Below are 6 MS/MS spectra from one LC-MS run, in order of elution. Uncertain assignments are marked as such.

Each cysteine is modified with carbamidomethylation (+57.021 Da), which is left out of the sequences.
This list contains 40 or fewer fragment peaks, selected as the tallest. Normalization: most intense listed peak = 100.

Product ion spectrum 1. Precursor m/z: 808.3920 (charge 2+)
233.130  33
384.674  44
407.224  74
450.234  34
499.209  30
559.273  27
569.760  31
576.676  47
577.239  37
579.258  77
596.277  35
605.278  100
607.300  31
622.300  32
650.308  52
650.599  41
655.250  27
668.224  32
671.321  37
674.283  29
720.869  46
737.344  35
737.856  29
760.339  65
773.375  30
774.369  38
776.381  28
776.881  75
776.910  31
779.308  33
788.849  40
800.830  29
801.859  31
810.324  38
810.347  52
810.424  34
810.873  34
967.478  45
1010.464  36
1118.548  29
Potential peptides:
#1 AAGGQGHAM(+15.99)IVEAYPK (confidence 0.30)
#2 something unlisted (confidence 0.70)
Explained peaks: y_3+ (407.224), b_12++ (569.760), b_7+ (579.258), b_13-H2O++ (596.277), b_13++ (605.278), y_5+ (607.300), y_12-H2O++ (671.321), y_14++ (737.344), b_9-H2O+ (779.308)

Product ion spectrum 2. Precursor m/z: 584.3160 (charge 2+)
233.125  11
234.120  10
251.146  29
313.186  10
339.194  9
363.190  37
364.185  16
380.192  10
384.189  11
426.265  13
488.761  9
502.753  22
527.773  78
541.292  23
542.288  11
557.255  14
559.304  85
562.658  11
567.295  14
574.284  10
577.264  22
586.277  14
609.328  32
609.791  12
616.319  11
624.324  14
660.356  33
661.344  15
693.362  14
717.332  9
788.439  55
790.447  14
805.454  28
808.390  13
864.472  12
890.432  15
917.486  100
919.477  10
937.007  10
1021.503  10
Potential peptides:
#1 LHEKTPVSEK (confidence 0.99)
Explained peaks: b_2+ (251.146), y_3+ (363.190), b_3+ (380.192), int. KTPV (426.265), b_9-NH3++ (502.753), y_9++ (527.773), y_5-H2O+ (541.292), y_5-NH3+ (542.288), y_5+ (559.304), b_5+ (609.328), y_6+ (660.356), y_7+ (788.439), b_7+ (805.454), y_8+ (917.486), b_9+ (1021.503)

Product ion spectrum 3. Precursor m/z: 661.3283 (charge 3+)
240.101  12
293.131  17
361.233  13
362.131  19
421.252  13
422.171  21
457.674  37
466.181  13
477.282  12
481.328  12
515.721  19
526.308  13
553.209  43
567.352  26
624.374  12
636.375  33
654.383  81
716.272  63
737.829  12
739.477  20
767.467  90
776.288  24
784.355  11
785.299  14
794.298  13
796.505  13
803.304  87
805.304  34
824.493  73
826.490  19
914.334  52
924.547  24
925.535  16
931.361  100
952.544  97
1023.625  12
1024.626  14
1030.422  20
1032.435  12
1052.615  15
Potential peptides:
#1 IRPISSIGQVQSYMEHH (confidence 0.99)
Explained peaks: y_2+ (293.131), y_3+ (422.171), y_7-NH3++ (457.674), y_7++ (466.181), y_8++ (515.721), b_10++ (526.308), y_4+ (553.209), b_5+ (567.352), b_6-H2O+ (636.375), b_6+ (654.383), y_5+ (716.272), a_7+ (739.477), b_7+ (767.467), y_6-H2O+ (785.299), y_6+ (803.304), b_8+ (824.493), y_7-NH3+ (914.334), a_9+ (924.547), y_7+ (931.361), b_9+ (952.544), y_8+ (1030.422)

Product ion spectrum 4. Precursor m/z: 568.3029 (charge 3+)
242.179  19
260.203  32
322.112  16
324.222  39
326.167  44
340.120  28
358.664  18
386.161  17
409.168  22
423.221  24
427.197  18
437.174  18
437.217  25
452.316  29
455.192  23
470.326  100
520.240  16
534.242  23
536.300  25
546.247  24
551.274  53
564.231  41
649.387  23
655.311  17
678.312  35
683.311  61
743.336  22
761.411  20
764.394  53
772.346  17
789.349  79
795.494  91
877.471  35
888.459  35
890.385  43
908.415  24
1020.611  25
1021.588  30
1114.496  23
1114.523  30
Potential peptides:
#1 FT(-18.01)ISDHPQPIDPLLK (confidence 0.15)
#2 FTIS(-18.01)DHPQPIDPLLK (confidence 0.10)
#3 FTISD(-18.01)HPQPIDPLLK (confidence 0.10)
#4 something unlisted (confidence 0.65)
Explained peaks for the leading candidate: int. SDH-H2O (322.112), int. PID (326.167), int. SDH (340.120), int. PIDP (423.221), int. SDHP (437.174), y_4-H2O+ (452.316), y_4+ (470.326), int. PIDPL (536.300), b_5+ (546.247), b_10-NH3++ (551.274), int. PIDPLL (649.387), a_6+ (655.311), b_6+ (683.311), y_7+ (795.494), b_8+ (908.415), y_9+ (1020.611)

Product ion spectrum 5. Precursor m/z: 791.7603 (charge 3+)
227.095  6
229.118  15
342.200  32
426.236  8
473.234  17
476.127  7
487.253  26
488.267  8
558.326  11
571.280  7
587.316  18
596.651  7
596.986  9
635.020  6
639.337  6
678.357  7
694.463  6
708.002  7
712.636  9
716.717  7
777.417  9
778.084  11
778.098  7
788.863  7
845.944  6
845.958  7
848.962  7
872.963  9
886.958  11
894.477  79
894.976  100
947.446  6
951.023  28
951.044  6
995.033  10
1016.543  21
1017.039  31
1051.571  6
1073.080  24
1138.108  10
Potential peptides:
#1 VELMLPEK(+43.01)LRPLYNHPAGPR (confidence 0.40)
#2 something unlisted (confidence 0.60)
Explained peaks: b_2+ (229.118), b_3+ (342.200), b_4+ (473.234), int. ELML (487.253), y_11++ (639.337), y_14++ (845.958), y_15++ (894.477), y_15++ iso1 (894.976), y_16++ (951.023), y_17++ (1016.543), y_17++ iso1 (1017.039), b_18++ (1051.571), y_18++ (1073.080)

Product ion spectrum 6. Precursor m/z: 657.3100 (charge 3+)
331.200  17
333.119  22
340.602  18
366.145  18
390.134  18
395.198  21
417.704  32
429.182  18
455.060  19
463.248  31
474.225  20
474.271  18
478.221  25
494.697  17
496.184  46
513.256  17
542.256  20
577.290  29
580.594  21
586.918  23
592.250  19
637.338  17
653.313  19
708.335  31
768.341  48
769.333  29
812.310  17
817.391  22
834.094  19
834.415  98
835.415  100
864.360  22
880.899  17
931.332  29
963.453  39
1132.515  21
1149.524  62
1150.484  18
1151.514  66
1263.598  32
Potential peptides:
#1 VLYSNMLGEENT(-18.01)YLWR (confidence 0.40)
#2 something unlisted (confidence 0.60)
Explained peaks: int. SNM (333.119), b_4+ (463.248), int. NT(-18.01)YL (474.225), y_3+ (474.271), int. LYSN (478.221), b_5+ (577.290), y_4+ (637.338), b_6+ (708.335), y_6-NH3+ (817.391), y_6+ (834.415), y_6+ iso1 (835.415), y_7+ (963.453), y_9+ (1149.524)

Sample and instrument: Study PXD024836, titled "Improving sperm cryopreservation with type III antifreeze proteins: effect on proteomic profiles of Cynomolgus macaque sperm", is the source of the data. Sample details: organism: Macaca fascicularis; material: sperm. Peptides were generated by digestion with trypsin. Acquisition was done on timsTOF Pro.